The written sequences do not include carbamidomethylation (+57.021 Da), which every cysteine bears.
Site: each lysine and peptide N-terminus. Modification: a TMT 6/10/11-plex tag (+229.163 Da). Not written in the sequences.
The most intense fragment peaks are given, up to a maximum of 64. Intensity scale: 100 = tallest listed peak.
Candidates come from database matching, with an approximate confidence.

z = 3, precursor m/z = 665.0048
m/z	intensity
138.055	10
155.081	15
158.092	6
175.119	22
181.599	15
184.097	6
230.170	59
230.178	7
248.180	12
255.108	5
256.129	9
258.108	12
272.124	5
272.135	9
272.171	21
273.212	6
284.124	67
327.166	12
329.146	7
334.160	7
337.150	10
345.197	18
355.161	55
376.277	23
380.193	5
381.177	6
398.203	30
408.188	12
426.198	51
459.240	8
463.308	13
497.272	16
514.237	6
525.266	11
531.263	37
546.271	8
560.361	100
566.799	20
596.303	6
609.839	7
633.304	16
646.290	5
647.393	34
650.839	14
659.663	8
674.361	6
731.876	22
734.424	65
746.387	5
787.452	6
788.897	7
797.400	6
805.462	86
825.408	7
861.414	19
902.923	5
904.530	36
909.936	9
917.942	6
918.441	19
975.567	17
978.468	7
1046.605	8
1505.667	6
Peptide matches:
1) DNSSIDKEDNQNR 99%
Calculated monoisotopic mass: 1991.9914 Da
Intensity explained: 24%
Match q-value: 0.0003
Protein match: cAMP regulated phosphoprotein 21 (Arpp21, D3ZQR3)
Protein's organism: Rattus norvegicus
Precursor neutral mass: 1991.993 Da
What each peak is:
  158.092 y1-NH3+
  175.119 y1+
  230.170 intact tag
  272.135 y2-NH3+
  345.197 b1+
  459.240 b2+
  514.237 y4-NH3+
  531.263 y4+
  546.271 b3+
  566.799 y7++
  609.839 b7++
  633.304 b4+
  646.290 y5+
  674.361 b8++
  731.876 b9++
  746.387 b5+
  788.897 b10++
  861.414 b6+

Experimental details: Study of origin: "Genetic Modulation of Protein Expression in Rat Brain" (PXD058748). The sample analysed here came from Rattus norvegicus. Recorded for this sample: material: whole brain. Digestion was done with trypsin. Mass spectrometer: Orbitrap Fusion. Fragmentation method: HCD.